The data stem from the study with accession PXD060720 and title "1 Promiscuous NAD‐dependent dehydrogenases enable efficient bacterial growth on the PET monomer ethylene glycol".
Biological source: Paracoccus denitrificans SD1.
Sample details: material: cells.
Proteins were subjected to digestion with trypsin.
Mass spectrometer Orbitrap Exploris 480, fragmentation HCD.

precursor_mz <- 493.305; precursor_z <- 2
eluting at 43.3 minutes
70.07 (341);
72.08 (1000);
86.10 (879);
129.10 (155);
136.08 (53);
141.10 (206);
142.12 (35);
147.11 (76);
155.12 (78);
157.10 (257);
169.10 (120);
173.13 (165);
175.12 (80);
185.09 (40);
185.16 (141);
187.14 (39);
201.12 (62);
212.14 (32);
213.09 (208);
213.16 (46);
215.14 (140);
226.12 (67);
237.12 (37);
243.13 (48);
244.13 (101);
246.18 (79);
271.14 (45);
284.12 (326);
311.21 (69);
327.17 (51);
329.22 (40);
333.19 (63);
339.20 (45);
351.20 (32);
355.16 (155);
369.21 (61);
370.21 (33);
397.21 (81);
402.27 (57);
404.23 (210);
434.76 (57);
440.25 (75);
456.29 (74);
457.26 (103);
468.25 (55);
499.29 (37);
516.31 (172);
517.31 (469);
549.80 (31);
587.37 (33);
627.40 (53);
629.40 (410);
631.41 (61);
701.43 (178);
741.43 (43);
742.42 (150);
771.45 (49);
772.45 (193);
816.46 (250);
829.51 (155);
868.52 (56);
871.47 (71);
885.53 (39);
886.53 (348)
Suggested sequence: VGSIINGVVK (near certain)
Mods: none; Explained intensity: 48%; Cleavages seen: 8 of 9; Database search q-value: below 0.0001; From protein: Transcription termination/antitermination protein NusA (nusA, A1B585); Location: 163-172; Neutral mass: 984.595 Da; Order not fixed by the main ion series: G7-V8
Fragment assignments: 147.11 [y1], 246.18 [y2], 402.27 [y4], 516.31 [y5], 629.40 [y6], 829.51 [y8], 886.53 [y9], 157.10 [b2], 244.13 [b3], 499.29 [y5-NH3], 868.52 [y9-H2O], 434.76 [y9-H2O^2+], 226.12 [b3-H2O], 339.20 [b4-H2O], 129.10 [a2], 173.13 [int SI-CO], 201.12 [int SI], 271.14 [int NGV], 370.21 [int NGVV], 72.08 [imm(V)], 86.10 [imm(L/I)]